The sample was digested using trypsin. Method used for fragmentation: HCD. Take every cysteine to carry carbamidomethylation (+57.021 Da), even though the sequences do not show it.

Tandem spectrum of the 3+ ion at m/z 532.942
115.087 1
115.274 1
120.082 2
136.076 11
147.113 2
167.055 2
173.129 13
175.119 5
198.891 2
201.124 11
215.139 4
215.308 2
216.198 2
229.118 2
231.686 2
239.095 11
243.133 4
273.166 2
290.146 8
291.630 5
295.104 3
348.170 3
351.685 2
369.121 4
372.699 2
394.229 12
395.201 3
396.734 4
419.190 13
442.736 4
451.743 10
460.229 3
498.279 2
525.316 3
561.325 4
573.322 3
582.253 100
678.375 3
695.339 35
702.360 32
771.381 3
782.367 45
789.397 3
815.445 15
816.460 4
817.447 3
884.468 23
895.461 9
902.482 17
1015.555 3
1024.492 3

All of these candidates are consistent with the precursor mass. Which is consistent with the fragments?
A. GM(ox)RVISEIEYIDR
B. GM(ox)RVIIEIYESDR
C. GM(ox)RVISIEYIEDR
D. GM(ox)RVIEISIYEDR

Answer D: GM(ox)RVIEISIYEDR. The counts of b and y ions that match are 11 for A, 7 for B, 10 for C and 18 for D.

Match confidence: 99%
Assignments: [(136.076, "imm. Y"), (173.129, "IS-CO internal"), (175.119, "y1"), (201.124, "IS internal"), (215.139, "IE-CO internal"), (243.133, "IE internal"), (290.146, "y2"), (291.630, "y4 2+"), (348.170, "y5 2+"), (351.685, "b6 2+"), (419.190, "y3"), (442.736, "b8-H2O 2+"), (451.743, "b8 2+"), (460.229, "b4"), (573.322, "b5"), (582.253, "y4"), (695.339, "y5"), (702.360, "b6"), (782.367, "y6"), (815.445, "b7"), (884.468, "b8-H2O"), (895.461, "y7"), (902.482, "b8"), (1015.555, "b9"), (1024.492, "y8")]